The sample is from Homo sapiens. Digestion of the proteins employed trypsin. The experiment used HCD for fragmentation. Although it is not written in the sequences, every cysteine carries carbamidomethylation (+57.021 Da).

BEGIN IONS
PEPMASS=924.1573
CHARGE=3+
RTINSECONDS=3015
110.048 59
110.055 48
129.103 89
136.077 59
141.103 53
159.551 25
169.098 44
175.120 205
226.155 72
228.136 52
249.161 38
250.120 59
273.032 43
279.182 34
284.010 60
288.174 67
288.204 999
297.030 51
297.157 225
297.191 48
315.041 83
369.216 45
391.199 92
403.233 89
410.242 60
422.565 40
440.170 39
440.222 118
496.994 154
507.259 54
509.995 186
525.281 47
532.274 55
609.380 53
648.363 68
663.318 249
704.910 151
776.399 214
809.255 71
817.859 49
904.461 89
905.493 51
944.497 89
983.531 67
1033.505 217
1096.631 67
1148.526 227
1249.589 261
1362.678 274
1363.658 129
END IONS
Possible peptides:
1. RRKPAPAQLNYLLTDEQIMEDLR (prob. 90%)
Modified residues: none
Calculated monoisotopic mass: 2769.4596 Da
Mass error: -3.4 ppm
Intensity explained: 66%
Observed mass: 2769.450 Da
Order not shown by the fragments: R1-Y11
Ion assignments:
288.204 → y2
1362.678 → y11
1249.589 → y10
663.318 → y5
1148.526 → y9
297.157 → PAQ internal
1033.505 → y8
776.399 → y6
175.120 → y1
704.910 → b12^2
391.199 → LNY internal
403.233 → y3
904.461 → y7
226.155 → KP internal
648.363 → b11^2
410.242 → PAQL internal
136.077 → immonium Y
532.274 → y4
141.103 → PA-CO internal
228.136 → LN internal
169.098 → PA internal